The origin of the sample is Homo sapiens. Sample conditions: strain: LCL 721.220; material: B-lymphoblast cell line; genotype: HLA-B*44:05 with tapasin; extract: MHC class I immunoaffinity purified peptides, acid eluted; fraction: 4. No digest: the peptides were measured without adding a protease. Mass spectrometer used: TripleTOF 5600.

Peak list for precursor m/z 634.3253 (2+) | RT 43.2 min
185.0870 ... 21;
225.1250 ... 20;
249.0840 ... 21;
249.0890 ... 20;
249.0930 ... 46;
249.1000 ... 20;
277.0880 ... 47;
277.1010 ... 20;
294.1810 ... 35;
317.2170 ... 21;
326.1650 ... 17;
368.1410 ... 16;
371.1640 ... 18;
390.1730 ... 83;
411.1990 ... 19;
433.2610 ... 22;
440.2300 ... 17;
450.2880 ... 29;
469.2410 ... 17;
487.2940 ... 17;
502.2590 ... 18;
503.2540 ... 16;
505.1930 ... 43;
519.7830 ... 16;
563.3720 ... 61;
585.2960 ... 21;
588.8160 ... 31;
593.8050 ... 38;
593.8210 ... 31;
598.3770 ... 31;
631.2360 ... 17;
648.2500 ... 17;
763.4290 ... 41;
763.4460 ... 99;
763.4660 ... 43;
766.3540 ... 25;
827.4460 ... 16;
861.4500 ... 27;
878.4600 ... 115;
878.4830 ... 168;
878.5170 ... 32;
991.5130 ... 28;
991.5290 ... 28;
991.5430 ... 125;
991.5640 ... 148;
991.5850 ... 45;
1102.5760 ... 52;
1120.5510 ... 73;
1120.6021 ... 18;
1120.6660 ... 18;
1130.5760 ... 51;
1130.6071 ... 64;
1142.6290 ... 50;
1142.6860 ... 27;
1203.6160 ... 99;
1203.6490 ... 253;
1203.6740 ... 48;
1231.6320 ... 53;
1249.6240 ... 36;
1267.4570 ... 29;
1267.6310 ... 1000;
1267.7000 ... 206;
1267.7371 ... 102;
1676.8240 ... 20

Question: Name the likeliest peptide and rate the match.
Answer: {"M(ox)ELDEALRKF": "almost certain, 99%"}

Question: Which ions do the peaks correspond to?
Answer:
* 249.0890 = a2
* 277.0880 = b2
* 294.1810 = y2
* 390.1730 = b3
* 433.2610 = y3-NH3
* 450.2880 = y3
* 505.1930 = b4
* 563.3720 = y4
* 763.4460 = y6
* 861.4500 = y7-NH3
* 878.4830 = y7
* 991.5640 = y8
* 1102.5760 = b9
* 1120.6021 = y9

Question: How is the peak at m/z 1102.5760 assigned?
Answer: m/z 1102.5760 is b9: the first 9 residues (MELDEALRK), charge 1+.

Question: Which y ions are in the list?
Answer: y2, y3, y4, y6, y7, y8 and y9.